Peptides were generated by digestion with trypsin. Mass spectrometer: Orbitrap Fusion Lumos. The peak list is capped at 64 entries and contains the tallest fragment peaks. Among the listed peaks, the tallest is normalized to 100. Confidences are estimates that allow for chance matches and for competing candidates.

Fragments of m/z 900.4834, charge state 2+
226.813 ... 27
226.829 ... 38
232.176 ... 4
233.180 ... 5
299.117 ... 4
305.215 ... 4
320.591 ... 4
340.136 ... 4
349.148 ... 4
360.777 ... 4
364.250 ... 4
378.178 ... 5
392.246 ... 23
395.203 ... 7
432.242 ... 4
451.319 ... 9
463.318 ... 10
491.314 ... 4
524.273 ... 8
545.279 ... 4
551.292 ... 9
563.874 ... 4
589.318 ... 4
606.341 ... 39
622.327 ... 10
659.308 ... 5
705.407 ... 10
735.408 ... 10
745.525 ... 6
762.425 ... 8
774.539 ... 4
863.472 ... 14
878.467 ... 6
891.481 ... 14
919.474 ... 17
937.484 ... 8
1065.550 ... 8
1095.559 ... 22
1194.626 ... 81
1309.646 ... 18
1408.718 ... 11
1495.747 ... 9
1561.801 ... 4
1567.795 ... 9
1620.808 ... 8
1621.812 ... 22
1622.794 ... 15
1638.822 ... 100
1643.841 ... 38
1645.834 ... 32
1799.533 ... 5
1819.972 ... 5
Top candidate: (+304.21)-SVDVGTW(+15.99)IAGVGYR - strong, 90%
PTMs: a TMTpro tag on the N-terminus and oxidation on W7; Chemical formula: C75[13C]7H127N19[15N]2O24; Theoretical neutral mass: 1798.9538 Da; Precursor mass error: -0.9 ppm; Matched intensity: 44%; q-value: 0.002; Measured neutral mass: 1798.952 Da; Residues whose order the peaks leave open: G10-V11, G12-R14
Fragment ions: whole tag 305.215, a1 364.250, y3-NH3 378.178, b1 392.246, y3 395.203, a2 463.318, b2 491.314, y5 551.292, b3 606.341, y6 622.327, b4 705.407, y7 735.408, b5 762.425, b6 863.472, precursor-H2O 2+ 891.481, y8 937.484, b7 1065.550, y10 1095.559, y11 1194.626, y12 1309.646, y13 1408.718